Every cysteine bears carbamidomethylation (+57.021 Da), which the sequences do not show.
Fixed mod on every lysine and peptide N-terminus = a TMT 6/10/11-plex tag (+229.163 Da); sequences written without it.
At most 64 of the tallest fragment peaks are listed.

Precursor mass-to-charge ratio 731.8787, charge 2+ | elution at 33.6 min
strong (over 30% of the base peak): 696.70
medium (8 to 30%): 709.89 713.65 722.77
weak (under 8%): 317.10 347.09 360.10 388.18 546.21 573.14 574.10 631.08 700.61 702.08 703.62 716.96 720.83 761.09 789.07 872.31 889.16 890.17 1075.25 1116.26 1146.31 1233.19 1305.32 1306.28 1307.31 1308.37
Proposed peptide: SAWGASTPEATR - near certain
Molecular formula: C60[13C]4H100N17[15N]O21
Monoisotopic mass: 1461.7415 Da
Error: +0.9 ppm
Bond coverage: 6 of 11
Protein match: Nck-associated protein 5-like (Nckap5l, Q6GQX2)
Location: 375-386
Taxon: Mus musculus
Peak identities: 347.09 y3; 388.18 b2; 573.14 y5; 574.10 b3; 702.08 b5; 722.77 prec-H2O²⁺; 889.16 y9; 890.17 b7; 1075.25 y10; 1116.26 b9; 1146.31 y11

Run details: In terms of species, the sample is from Mus musculus. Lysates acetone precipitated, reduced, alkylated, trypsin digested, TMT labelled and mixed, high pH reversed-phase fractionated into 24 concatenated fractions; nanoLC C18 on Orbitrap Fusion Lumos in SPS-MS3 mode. Digested with trypsin. Method used for fragmentation: CID. Fragment tolerance: 0.5 m/z.